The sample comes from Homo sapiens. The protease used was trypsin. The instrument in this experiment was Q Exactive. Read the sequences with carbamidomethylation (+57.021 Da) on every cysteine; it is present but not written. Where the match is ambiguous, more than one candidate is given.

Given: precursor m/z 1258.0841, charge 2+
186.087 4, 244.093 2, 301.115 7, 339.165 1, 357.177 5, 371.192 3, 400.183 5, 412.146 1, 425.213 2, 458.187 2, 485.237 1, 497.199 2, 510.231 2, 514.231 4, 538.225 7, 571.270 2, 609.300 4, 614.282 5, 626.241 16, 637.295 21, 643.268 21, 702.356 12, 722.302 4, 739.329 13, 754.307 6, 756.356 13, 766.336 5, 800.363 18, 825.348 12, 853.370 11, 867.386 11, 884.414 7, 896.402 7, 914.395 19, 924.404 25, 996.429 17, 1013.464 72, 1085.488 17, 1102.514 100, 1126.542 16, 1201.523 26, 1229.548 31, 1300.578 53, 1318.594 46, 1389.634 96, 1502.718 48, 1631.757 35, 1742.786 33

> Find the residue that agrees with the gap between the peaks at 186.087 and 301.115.
Measured gap 115.028 versus residue mass 115.027: a match to aspartate (D).

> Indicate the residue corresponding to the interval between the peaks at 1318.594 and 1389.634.
The two peaks differ by 71.040; this matches alanine (A), residue mass 71.037.

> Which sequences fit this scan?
{"NADVNELQEIASEPDSTHVYNVA": 0.99}

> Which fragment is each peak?
186.087 = b2, 244.093 = internal NE, 301.115 = b3, 339.165 = internal NEL-H2O, 357.177 = internal NEL, 371.192 = internal ELQ, 400.183 = b4, 425.213 = internal STHV, 458.187 = internal DVNE, 485.237 = internal NELQ, 497.199 = b5-NH3, 514.231 = b5, 538.225 = internal PDSTH, 626.241 = b6-NH3, 637.295 = internal PDSTHV, 643.268 = b6, 702.356 = y6, 739.329 = b7-NH3, 756.356 = b7, 867.386 = b8-NH3, 884.414 = b8, 996.429 = b9-NH3, 1013.464 = b9, 1085.488 = y10-NH3, 1102.514 = y10, 1126.542 = b10, 1300.578 = y12-H2O, 1318.594 = y12, 1389.634 = y13, 1502.718 = y14, 1631.757 = y15, 1742.786 = y16-NH3